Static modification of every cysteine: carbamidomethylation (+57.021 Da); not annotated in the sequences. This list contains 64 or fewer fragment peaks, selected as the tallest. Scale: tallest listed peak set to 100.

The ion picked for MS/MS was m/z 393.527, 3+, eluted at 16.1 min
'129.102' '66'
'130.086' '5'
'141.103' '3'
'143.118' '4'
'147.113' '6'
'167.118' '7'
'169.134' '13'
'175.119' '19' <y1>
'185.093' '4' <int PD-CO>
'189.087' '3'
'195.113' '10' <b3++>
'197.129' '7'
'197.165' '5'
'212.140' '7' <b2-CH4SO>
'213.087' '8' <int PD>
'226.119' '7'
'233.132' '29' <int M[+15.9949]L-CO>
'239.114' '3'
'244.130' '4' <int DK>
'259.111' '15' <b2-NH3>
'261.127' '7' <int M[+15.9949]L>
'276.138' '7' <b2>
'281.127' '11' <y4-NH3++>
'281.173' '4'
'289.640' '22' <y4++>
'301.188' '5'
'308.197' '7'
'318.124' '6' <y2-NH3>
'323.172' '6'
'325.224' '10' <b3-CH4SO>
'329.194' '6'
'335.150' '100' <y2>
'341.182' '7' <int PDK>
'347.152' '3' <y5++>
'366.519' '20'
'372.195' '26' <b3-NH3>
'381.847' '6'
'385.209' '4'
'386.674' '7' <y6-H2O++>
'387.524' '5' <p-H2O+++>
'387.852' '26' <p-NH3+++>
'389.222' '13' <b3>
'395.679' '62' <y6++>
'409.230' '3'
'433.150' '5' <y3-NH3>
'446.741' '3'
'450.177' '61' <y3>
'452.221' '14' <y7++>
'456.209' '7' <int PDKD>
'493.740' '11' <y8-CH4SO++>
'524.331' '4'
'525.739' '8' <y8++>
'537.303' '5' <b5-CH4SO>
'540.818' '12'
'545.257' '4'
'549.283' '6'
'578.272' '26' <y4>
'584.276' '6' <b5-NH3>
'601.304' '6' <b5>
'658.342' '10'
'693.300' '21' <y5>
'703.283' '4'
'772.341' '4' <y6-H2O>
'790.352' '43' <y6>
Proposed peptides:
1) KM[+15.9949]LPDKDCR - 99%
Species: Homo sapiens; Precursor neutral mass: 1177.559 Da; Order not fixed by the main ion series: none

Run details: organism=Homo sapiens. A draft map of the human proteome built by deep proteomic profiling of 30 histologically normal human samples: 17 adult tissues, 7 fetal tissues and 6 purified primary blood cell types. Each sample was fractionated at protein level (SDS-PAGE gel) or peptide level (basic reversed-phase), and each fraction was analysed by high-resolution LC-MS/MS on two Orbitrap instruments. Conditions of this sample: clinical group: histologically normal; time: fetal; material: liver; extract: basic reversed-phase peptide fractionation; method: basic reversed-phase fractionation, LTQ Orbitrap Elite; fraction: 12. Method used for fragmentation: HCD.